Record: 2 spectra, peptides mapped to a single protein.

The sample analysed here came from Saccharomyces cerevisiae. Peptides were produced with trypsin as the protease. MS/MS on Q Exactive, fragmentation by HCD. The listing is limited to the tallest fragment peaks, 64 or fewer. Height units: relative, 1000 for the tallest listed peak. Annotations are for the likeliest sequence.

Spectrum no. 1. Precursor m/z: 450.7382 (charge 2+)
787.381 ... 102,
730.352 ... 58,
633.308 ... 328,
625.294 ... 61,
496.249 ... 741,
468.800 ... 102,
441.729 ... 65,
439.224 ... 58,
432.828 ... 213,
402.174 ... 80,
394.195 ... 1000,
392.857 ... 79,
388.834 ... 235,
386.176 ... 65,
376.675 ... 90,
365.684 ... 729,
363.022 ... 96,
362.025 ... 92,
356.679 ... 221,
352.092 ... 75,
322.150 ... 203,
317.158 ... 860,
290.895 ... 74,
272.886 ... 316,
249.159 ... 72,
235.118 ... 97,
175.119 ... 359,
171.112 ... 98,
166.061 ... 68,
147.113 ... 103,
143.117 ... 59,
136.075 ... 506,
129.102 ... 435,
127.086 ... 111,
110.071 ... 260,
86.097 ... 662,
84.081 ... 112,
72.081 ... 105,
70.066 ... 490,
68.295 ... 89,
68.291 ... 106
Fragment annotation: 70.066 is imm. P, 86.097 is imm. L/I, 110.071 is imm. H, 136.075 is imm. Y, 143.117 is a2, 171.112 is b2, 175.119 is y1, 235.118 is PH internal, 317.158 is y5++, 356.679 is y6-H2O++, 365.684 is y6++, 394.195 is y7++, 439.224 is y3, 441.729 is precursor-H2O++, 496.249 is y4, 633.308 is y5, 787.381 is y7
Candidates: {"IGPHGTYR": "99%"}

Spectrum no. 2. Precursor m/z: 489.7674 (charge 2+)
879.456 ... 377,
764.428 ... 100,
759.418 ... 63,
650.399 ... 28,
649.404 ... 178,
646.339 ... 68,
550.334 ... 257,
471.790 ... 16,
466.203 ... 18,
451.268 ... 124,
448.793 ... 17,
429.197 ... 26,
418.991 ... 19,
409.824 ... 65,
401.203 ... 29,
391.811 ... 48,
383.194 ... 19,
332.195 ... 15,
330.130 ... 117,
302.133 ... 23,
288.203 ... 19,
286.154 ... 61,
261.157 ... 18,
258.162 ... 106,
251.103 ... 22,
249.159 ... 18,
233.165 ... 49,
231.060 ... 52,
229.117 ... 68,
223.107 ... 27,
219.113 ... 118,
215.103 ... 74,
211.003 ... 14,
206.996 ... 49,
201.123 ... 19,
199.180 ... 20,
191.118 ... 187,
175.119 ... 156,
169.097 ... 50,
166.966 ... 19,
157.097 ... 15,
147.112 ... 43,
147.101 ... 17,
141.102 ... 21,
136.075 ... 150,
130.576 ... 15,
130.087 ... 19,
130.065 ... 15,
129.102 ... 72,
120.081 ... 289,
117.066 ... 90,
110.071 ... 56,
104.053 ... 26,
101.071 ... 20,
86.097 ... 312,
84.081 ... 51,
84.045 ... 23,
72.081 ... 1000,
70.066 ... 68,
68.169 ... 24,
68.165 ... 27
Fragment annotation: 72.081 is imm. V, 86.097 is imm. L/I, 136.075 is imm. Y, 175.119 is y1, 215.103 is b2, 231.060 is N(deam)D internal, 288.203 is y2, 302.133 is a3, 330.130 is b3, 401.203 is a4, 429.197 is b4, 451.268 is y3, 550.334 is y4, 649.404 is y5, 764.428 is y6, 879.456 is y7
Candidates: {"VN(deam)DVVYIR": "99%"}

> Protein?
Protein SCP160 (SCP160, P06105).

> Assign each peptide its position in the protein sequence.
IGPHGTYR (728-735), VNDVVYIR (1196-1203).

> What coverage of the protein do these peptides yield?
Coverage 1% (16/1222 residues).